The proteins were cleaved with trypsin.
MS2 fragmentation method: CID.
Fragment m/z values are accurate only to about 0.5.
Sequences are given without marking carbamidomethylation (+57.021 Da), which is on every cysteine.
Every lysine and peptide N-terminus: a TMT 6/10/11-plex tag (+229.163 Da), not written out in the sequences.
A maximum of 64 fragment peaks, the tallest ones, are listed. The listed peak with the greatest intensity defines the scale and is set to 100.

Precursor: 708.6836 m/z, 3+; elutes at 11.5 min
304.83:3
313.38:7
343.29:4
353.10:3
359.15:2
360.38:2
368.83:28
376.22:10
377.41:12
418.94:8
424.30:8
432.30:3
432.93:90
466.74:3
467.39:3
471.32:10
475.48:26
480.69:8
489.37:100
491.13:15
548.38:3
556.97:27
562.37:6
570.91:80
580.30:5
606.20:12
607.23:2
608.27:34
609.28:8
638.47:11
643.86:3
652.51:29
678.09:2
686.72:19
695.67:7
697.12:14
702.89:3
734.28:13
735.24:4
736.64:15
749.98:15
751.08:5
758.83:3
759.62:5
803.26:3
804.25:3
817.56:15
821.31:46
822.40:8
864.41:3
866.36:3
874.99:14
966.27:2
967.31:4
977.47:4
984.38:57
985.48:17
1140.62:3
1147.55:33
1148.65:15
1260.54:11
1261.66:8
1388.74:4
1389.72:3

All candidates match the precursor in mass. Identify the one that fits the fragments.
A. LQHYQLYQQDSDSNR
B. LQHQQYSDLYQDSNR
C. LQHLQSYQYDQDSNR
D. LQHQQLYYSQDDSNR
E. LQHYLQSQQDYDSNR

The peptide is LQHQQLYYSQDDSNR (D). Count of matched b and y ions: 13 for A, 15 for B, 12 for C, 27 for D and 11 for E.

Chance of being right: 99%
Explained peaks: b6 2+ 489.37, b5 2+ 432.93, b7 2+ 570.91, y8 984.38, y7 821.31, b3 608.27, y9 1147.55, b8 2+ 652.51, b4 2+ 368.83, y8 M+1 985.48, y9 M+1 1148.65, b11 2+ 817.56, y12-H2O 2+ 749.98, y4 491.13, b12 2+ 874.99, y6 734.28, y5 606.20, y10 1260.54, b2 471.32, y3 376.22, y7 M+1 822.40, b3 M+1 609.28, y10 M+1 1261.66, a3 580.30, b6 977.47, y8-NH3 967.31, b1 343.29, y6 M+1 735.24, b5 864.41, b7 1140.62, y12 2+ 758.83, y7-NH3 804.25, b3 2+ 304.83, y7-H2O 803.26, y3-NH3 359.15, y5 M+1 607.23